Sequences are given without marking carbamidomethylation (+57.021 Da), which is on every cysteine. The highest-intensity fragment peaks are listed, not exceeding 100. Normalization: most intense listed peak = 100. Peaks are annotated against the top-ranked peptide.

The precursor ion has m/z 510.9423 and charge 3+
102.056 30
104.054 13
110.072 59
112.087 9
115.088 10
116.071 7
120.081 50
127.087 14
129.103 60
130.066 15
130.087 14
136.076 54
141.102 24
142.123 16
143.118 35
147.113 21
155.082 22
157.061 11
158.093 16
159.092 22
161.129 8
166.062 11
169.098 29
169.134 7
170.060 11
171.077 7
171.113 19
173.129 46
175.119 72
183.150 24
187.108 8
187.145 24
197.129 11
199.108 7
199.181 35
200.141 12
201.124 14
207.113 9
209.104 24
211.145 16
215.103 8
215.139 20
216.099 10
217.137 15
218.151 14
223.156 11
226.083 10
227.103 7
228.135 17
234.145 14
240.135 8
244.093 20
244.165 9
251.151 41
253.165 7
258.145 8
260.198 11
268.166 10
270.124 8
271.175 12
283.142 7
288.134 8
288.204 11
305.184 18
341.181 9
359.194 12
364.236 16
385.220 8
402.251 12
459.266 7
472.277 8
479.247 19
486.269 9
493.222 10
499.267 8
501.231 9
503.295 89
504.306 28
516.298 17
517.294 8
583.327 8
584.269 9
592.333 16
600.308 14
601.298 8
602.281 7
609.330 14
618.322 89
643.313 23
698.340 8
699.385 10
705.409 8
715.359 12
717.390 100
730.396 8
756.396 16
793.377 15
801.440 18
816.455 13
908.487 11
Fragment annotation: 175.119 = y1; 288.204 = y2; 402.251 = y3; 503.295 = y4; 618.322 = y5; 717.390 = y6; 816.455 = y7; 215.139 = b2; 359.194 = b4; 472.277 = b5; 715.359 = b7; 158.093 = y1-NH3; 271.175 = y2-NH3; 385.220 = y3-NH3; 486.269 = y4-NH3; 600.308 = y5-H2O; 601.298 = y5-NH3; 699.385 = y6-H2O; 197.129 = b2-H2O; 341.181 = b4-H2O; 698.340 = b7-NH3; 187.145 = a2; 240.135 = internal SGL-H2O; 258.145 = internal SGL; 102.056 = imm E; 112.087 = imm R-NH3
Best match: LTSGLNEVVDTNLR
Confidence: 99%
PTMs: none; Monoisotopic mass: 1529.8049 Da; Matched intensity: 33%; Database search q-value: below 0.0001; Taxon: Neurospora crassa; Neutral mass: 1529.805 Da; Residues whose order the peaks leave open: L1-T2, S3-G4, N6-E7

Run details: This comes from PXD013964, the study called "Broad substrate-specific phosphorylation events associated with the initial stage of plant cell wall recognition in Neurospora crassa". Source organism: Neurospora crassa. The sample: strain: FGSC 2489; genotype: wild type; medium: Vogel's salts, pre-grown on 2% sucrose; treatment: cellobiose; dose: 0.5%; time: 2 minute. Proteins were digested with trypsin. MS instrument: Q Exactive.